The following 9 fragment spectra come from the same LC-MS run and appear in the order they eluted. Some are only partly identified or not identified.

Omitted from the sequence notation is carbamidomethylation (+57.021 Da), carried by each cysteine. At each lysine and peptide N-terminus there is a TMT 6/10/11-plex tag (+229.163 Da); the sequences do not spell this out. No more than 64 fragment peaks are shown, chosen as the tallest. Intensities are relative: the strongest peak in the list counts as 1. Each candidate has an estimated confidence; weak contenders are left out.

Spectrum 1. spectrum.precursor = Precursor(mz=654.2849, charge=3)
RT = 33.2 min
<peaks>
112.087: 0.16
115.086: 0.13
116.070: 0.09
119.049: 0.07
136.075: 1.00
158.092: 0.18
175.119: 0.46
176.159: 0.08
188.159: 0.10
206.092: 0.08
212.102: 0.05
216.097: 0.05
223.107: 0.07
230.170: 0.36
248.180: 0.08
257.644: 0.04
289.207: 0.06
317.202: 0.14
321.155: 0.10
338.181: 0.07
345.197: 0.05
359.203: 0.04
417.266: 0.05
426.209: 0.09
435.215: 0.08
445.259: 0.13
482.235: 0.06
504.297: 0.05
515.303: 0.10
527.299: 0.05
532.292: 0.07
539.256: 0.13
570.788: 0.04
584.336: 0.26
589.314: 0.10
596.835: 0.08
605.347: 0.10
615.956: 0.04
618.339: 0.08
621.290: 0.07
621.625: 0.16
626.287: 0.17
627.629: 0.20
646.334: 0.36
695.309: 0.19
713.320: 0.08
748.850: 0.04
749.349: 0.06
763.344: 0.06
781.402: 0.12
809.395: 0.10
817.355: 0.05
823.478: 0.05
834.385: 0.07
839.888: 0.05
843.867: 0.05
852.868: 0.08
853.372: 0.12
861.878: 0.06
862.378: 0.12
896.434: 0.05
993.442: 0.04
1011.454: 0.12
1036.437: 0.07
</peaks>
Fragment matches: 175.119 -> y(1) +R, 338.181 -> y(2) +Y, 482.235 -> y(4) +GS, 539.256 -> y(5) +G, 626.287 -> y(6) +S, 317.202 -> b(1) +S, 445.259 -> b(2) +Q, 532.292 -> b(3) +S, 589.314 -> b(4) +G, 646.334 -> b(5) +G, 809.395 -> b(6) +Y, 896.434 -> b(7) +S, 1011.454 -> b(8) +D, 158.092 -> y(1)-NH3, 321.155 -> y(2)-NH3, 695.309 -> y(7)-H3PO4, 426.209 -> y(8)-H3PO4²⁺, 993.442 -> b(8)-H2O, 289.207 -> a(1), 417.266 -> a(2), 504.297 -> a(3), 618.339 -> a(5), 781.402 -> a(6), 621.290 -> p-H3PO4³⁺, 216.097 -> int. QS, 112.087 -> Imm-R-NH3, 136.075 -> Imm-Y, 230.170 -> tag ion, 621.625 -> p-H3PO4³⁺ isotope
Peptide matches:
  SQSGGYSDRS(ph)SGGSYR at M+1 (prob. 90%)
  SQSGGYSDRSS(ph)GGSYR at M+1 (prob. 5%)
The site of the modification is ambiguous.
PTMs: phosphorylation on S10
Explained intensity: 63%
Neutral mass: 1959.833 Da (M+1 peak)

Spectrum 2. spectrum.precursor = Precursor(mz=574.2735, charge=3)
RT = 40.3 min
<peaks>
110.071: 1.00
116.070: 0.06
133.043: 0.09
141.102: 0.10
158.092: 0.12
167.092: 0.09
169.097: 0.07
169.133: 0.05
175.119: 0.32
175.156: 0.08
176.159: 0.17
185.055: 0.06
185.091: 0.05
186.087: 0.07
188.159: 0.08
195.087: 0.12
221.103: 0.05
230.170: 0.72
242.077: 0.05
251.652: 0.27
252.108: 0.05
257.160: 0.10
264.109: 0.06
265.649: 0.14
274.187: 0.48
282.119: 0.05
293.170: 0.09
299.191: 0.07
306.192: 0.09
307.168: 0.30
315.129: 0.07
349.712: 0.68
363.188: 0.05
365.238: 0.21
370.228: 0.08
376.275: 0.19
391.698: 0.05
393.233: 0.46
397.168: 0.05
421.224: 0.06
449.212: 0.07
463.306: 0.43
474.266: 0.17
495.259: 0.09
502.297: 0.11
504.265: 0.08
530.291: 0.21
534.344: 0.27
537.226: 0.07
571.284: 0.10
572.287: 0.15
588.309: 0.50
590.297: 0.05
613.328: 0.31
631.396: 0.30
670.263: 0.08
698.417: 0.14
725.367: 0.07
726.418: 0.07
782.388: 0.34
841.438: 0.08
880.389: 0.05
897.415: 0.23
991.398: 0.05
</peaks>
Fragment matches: 175.119 -> y(1) +R, 274.187 -> y(2) +V, 474.266 -> y(4) +AE, 588.309 -> y(5) +N, 725.367 -> y(6) +H, 363.188 -> y(6)²⁺, 782.388 -> y(7) +G, 391.698 -> y(7)²⁺, 897.415 -> y(8) +N(deam), 449.212 -> y(8)²⁺, 393.233 -> b(1) +Y, 530.291 -> b(2) +H, 265.649 -> b(2)²⁺, 158.092 -> y(1)-NH3, 257.160 -> y(2)-NH3, 571.284 -> y(5)-NH3, 880.389 -> y(8)-NH3, 613.328 -> b(3)-H3PO4, 307.168 -> b(3)-H3PO4²⁺, 726.418 -> b(4)-H3PO4, 841.438 -> b(5)-H3PO4, 421.224 -> b(5)-H3PO4²⁺, 365.238 -> a(1), 502.297 -> a(2), 167.092 -> int. GH-CO, 186.087 -> int. NA, 195.087 -> int. GH, 252.108 -> int. HN, 315.129 -> int. NAE, 110.071 -> Imm-H, 230.170 -> tag ion
Peptide matches:
  YHT(ph)IN(deam)GHNAEVR (prob. 90%)
PTMs: phosphorylation on T3 and deamidation on N5
Precursor mass error: +3.1 ppm
Explained intensity: 61%
Neutral mass: 1719.799 Da

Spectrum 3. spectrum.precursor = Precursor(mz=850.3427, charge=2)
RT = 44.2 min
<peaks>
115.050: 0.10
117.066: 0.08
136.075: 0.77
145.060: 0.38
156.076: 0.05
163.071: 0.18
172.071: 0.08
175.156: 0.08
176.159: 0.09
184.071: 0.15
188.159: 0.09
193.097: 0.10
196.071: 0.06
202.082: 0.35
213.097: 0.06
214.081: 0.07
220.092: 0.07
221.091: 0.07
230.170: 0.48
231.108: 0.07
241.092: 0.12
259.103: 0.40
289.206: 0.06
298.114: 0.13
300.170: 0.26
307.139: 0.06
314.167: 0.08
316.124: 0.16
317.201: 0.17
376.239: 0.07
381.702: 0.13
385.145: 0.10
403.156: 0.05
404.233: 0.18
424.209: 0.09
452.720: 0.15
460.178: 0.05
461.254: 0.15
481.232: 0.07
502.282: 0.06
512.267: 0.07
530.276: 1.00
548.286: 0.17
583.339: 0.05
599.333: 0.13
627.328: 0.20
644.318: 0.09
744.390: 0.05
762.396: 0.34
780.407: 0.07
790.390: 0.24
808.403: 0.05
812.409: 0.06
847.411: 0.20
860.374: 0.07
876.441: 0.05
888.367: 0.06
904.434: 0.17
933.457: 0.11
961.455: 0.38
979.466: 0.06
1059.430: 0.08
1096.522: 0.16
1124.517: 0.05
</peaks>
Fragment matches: 163.071 -> y(2) +SG, 220.092 -> y(3) +G, 317.201 -> b(1) +S, 404.233 -> b(2) +S, 461.254 -> b(3) +G, 888.367 -> b(6) +S(ph)PY, 1059.430 -> b(9) +GGG, 145.060 -> y(2)-H2O, 202.082 -> y(3)-H2O, 259.103 -> y(4)-H2O, 316.124 -> y(5)-H2O, 403.156 -> y(6)-H2O, 460.178 -> y(7)-H2O, 530.276 -> b(4)-H3PO4, 627.328 -> b(5)-H3PO4, 790.390 -> b(6)-H3PO4, 847.411 -> b(7)-H3PO4, 904.434 -> b(8)-H3PO4, 961.455 -> b(9)-H3PO4, 1124.517 -> b(10)-H3PO4, 289.206 -> a(1), 376.239 -> a(2), 860.374 -> a(6), 115.050 -> int. GG, 172.071 -> int. GGG, 193.097 -> int. YG-CO, 221.091 -> int. YG, 136.075 -> Imm-Y, 230.170 -> tag ion
Peptide matches:
  SSGS(ph)PYGGGYGSGGGSG (prob. 99%)
PTMs: phosphorylation on S4
Precursor mass error: -1.0 ppm
Explained intensity: 64%
Neutral mass: 1698.671 Da

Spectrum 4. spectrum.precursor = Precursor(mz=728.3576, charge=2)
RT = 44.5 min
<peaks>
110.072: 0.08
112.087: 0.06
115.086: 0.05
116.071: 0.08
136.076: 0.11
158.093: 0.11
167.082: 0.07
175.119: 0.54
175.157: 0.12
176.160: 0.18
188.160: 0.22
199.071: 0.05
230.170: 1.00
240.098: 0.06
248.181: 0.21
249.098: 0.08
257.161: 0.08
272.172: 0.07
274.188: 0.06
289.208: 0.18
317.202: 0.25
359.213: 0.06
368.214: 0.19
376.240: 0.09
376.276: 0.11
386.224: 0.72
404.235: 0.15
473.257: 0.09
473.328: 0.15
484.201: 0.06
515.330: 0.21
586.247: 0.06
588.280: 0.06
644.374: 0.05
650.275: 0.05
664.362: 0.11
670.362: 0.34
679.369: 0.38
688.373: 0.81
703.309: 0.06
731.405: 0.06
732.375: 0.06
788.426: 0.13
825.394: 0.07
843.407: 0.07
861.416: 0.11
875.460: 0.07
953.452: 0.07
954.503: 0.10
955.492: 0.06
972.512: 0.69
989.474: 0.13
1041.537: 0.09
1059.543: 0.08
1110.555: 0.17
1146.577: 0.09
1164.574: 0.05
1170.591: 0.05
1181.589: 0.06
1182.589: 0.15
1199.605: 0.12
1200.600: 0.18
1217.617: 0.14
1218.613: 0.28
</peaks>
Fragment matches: 175.119 -> y(1) +R, 274.188 -> y(2) +V, 515.330 -> y(4) +QL, 644.374 -> y(5) +E, 731.405 -> y(6) +S, 788.426 -> y(7) +G, 875.460 -> y(8) +S, 972.512 -> y(9) +P, 317.202 -> b(1) +S, 484.201 -> b(2) +S(ph), 158.093 -> y(1)-NH3, 257.161 -> y(2)-NH3, 954.503 -> y(9)-H2O, 955.492 -> y(9)-NH3, 1041.537 -> y(10)-H3PO4, 386.224 -> b(2)-H3PO4, 650.275 -> b(4)-H2O, 843.407 -> b(7)-H3PO4, 289.208 -> a(1), 679.369 -> p-H3PO4²⁺, 586.247 -> int. PSGSEQ, 112.087 -> Imm-R-NH3, 230.170 -> tag ion
Peptide matches:
  SS(ph)PSGSEQLVR (prob. 98%)
PTMs: phosphorylation on S2
Precursor mass error: +2.6 ppm
Explained intensity: 48%
Neutral mass: 1454.701 Da

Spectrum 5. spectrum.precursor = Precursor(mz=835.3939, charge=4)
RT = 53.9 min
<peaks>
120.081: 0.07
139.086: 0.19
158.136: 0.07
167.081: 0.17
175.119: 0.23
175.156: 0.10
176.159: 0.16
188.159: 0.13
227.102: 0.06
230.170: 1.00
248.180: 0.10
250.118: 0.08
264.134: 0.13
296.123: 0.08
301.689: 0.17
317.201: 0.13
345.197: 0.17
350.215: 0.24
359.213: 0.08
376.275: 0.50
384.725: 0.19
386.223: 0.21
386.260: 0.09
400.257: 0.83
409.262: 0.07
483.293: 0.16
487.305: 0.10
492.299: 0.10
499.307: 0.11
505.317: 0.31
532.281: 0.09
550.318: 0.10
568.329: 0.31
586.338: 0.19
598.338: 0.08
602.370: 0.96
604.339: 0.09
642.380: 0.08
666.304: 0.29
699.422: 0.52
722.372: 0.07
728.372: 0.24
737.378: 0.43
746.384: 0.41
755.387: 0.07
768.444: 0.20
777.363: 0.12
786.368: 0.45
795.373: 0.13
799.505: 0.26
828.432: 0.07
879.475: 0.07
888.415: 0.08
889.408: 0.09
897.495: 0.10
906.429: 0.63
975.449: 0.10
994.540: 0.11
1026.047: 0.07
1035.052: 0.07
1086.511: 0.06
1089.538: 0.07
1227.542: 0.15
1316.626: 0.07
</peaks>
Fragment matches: 376.275 -> y(1) +K, 505.317 -> y(2) +E, 602.370 -> y(3) +P, 301.689 -> y(3)²⁺, 699.422 -> y(4) +P, 350.215 -> y(4)²⁺, 359.213 -> b(1) +E, 994.540 -> b(4) +KT(ph)P, 487.305 -> y(2)-H2O, 768.444 -> y(5)-H3PO4, 384.725 -> y(5)-H3PO4²⁺, 799.505 -> b(3)-H3PO4, 879.475 -> b(3)-H2O, 400.257 -> b(3)-H3PO4²⁺, 532.281 -> b(5)-H3PO4²⁺, 828.432 -> int. PKEED, 230.170 -> tag ion
Peptide matches:
  EKT(ph)PS(ph)PKEEDEEPES(ph)PPEK (prob. 85%)
  none of these (prob. 15%)
PTMs: phosphorylation on T3, phosphorylation on S5 and phosphorylation on S15
Precursor mass error: -0.1 ppm
Explained intensity: 44%
Neutral mass: 3337.546 Da

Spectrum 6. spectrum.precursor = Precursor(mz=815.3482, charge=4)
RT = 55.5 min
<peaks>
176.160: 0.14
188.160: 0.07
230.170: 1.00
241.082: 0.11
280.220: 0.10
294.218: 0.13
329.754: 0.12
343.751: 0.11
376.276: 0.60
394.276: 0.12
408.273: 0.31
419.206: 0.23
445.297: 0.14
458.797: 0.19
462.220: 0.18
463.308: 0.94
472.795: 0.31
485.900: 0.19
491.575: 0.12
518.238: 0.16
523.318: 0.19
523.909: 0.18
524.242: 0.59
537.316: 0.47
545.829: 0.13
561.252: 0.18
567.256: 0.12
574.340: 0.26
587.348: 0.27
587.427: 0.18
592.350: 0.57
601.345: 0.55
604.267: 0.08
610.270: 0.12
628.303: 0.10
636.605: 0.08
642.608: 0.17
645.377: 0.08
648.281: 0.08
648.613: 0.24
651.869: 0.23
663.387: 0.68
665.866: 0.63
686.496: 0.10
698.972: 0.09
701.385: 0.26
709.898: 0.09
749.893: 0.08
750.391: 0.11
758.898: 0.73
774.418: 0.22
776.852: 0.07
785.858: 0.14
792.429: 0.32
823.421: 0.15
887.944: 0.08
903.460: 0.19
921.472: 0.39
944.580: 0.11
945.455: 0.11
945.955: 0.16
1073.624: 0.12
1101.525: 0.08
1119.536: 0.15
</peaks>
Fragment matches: nothing assigned
Peptide matches: no peptide assigned
Neutral mass: 3257.364 Da

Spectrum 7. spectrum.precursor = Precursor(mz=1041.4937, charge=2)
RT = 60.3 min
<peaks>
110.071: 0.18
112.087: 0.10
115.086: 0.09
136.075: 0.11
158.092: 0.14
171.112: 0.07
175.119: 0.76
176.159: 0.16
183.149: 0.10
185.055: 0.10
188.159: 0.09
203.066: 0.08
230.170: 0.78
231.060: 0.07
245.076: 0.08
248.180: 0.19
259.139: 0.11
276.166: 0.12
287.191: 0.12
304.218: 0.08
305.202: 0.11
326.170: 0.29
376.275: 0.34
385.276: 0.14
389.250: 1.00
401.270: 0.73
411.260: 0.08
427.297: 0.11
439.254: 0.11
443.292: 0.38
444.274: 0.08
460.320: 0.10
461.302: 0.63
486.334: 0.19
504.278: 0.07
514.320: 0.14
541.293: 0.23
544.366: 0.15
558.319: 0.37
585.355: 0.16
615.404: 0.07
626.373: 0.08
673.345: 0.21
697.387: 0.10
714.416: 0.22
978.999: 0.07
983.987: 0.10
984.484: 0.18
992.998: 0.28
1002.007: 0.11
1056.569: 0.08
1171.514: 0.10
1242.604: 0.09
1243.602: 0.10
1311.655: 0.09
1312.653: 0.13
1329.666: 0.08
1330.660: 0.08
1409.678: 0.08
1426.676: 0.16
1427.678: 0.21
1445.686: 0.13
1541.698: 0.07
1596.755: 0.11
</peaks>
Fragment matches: 175.119 -> y(1) +R, 276.166 -> y(2) +T, 389.250 -> y(3) +L, 504.278 -> y(4) +D, 714.416 -> y(6) +PL, 1056.569 -> y(9) +ENV, 287.191 -> b(1) +G, 443.292 -> b(2) +R, 558.319 -> b(3) +N(deam), 673.345 -> b(4) +D, 158.092 -> y(1)-NH3, 259.139 -> y(2)-NH3, 697.387 -> y(6)-NH3, 1311.655 -> y(12)-H3PO4, 1426.676 -> y(13)-H3PO4, 1541.698 -> y(14)-H3PO4, 541.293 -> b(3)-NH3, 1171.514 -> b(9)-H3PO4, 326.170 -> int. PLD, 439.254 -> int. PLDL, 112.087 -> Imm-R-NH3, 230.170 -> tag ion, 1312.653 -> y(12)-H3PO4 isotope, 1427.678 -> y(13)-H3PO4 isotope
Peptide matches:
  GRN(deam)DS(ph)GEENVPLDLTR (prob. 90%)
PTMs: deamidation on N3 and phosphorylation on S5
Precursor mass error: +4.8 ppm
Explained intensity: 50%
Neutral mass: 2080.973 Da

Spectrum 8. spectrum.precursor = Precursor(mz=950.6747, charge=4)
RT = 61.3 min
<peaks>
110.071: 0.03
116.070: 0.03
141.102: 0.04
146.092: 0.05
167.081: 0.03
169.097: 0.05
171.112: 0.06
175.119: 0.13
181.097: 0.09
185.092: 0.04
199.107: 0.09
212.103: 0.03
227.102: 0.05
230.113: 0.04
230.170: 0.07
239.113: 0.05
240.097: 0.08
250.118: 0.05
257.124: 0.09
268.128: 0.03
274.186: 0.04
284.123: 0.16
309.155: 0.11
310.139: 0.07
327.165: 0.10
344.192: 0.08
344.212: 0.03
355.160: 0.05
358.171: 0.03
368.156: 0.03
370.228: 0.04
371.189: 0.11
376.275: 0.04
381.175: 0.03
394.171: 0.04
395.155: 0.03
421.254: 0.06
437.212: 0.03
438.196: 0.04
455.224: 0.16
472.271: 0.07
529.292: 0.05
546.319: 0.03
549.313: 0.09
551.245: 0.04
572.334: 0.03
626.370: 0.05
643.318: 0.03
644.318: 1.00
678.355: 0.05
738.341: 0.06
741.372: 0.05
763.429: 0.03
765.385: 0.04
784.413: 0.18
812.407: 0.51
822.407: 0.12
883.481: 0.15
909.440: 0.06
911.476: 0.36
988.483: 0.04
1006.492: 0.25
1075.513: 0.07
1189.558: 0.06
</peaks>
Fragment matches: 175.119 -> y(1) +R, 274.186 -> y(2) +V, 344.212 -> b(2) +GG, 472.271 -> b(3) +Q, 529.292 -> b(4) +G, 644.318 -> b(5) +D, 741.372 -> b(6) +P, 812.407 -> b(7) +A, 911.476 -> b(8) +V, 784.413 -> a(7), 883.481 -> a(8), 284.123 -> int. DPA, 371.189 -> int. EQL, 381.175 -> int. PADP, 230.170 -> tag ion
Peptide matches:
  GGQGDPAVPAQQPADPSTPERQSS(ph)PS(ph)GS(ph)EQLVR (prob. 10%)
  GGQGDPAVPAQQPADPST(ph)PERQSS(ph)PSGS(ph)EQLVR (prob. 10%)
  GGQGDPAVPAQQPADPST(ph)PERQSS(ph)PS(ph)GSEQLVR (prob. 10%)
  GGQGDPAVPAQQPADPSTPERQS(ph)S(ph)PSGS(ph)EQLVR (prob. 10%)
  none of these (prob. 60%)
The site of the modification is ambiguous.
Neutral mass: 3798.670 Da

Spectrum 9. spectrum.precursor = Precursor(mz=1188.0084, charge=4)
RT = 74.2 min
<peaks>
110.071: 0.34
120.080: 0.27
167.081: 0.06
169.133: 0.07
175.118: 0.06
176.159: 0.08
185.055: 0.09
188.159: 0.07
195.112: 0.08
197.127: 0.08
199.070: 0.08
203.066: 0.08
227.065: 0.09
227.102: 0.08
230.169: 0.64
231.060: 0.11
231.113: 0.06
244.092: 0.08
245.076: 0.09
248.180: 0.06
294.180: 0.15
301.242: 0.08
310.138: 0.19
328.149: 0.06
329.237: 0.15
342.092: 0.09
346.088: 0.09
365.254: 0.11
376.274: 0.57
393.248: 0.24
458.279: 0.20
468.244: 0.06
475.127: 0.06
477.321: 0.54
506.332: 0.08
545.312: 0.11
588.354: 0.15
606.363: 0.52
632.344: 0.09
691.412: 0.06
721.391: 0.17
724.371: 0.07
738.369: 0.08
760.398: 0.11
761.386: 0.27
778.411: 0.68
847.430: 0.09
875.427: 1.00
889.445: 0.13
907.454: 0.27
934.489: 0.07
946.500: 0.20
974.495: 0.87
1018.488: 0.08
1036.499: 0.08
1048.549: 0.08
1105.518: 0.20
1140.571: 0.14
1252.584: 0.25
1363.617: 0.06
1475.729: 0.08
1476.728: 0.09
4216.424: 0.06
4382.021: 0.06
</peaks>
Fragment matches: 376.274 -> y(1) +K, 477.321 -> y(2) +T, 606.363 -> y(3) +E, 721.391 -> y(4) +D, 778.411 -> y(5) +G, 907.454 -> y(6) +E, 1036.499 -> y(7) +E, 329.237 -> b(1) +V, 458.279 -> b(2) +E, 545.312 -> b(3) +S, 632.344 -> b(4) +S, 761.386 -> b(5) +E, 875.427 -> b(6) +N, 974.495 -> b(7) +V, 588.354 -> y(3)-H2O, 760.398 -> y(5)-H2O, 889.445 -> y(6)-H2O, 1018.488 -> y(7)-H2O, 1105.518 -> y(8)-H3PO4, 1252.584 -> y(9)-H3PO4, 1140.571 -> b(9)-H3PO4, 1475.729 -> b(12)-H3PO4, 738.369 -> b(12)-H3PO4²⁺, 934.489 -> b(16)-H3PO4²⁺, 1048.549 -> b(18)-H3PO4²⁺, 301.242 -> a(1), 847.430 -> a(6), 946.500 -> a(7), 169.133 -> int. VP-CO, 195.112 -> int. PP, 197.127 -> int. VP, 203.066 -> int. DD-CO, 227.065 -> int. DE-H2O, 231.060 -> int. DD, 244.092 -> int. EN, 245.076 -> int. DE, 294.180 -> int. PPV, 346.088 -> int. DDD, 393.248 -> int. PPVV, 475.127 -> int. DDDE, 506.332 -> int. PPVVI, 110.071 -> Imm-H, 120.080 -> Imm-F, 230.169 -> tag ion, 1476.728 -> b(12)-H3PO4 isotope
Peptide matches:
  VESSENVPS(ph)PTHPPVVIN(deam)AADDDEDDDDQFS(ph)EEGDETK at M+1 (prob. 50%)
  VESSENVPS(ph)PTHPPVVINAADDDEDDDDQFS(ph)EEGDETK at M+2 (prob. 35%)
  none of these (prob. 15%)
Either deamidation, or the instrument picked a heavier isotope.
Neutral mass: 4748.004 Da (M+1 peak)

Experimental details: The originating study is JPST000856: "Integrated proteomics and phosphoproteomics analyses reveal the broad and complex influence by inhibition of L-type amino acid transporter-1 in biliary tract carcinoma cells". The sample derives from Homo sapiens. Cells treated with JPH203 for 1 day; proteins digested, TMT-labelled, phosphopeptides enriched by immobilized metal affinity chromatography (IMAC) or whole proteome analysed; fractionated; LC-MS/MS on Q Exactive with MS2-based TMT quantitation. Experimental condition: strain: KKU-213; material: biliary tract cancer cells; extract: IMAC phosphopeptide enrichment. Digestion of the proteins employed trypsin. Spectra were acquired on Q Exactive.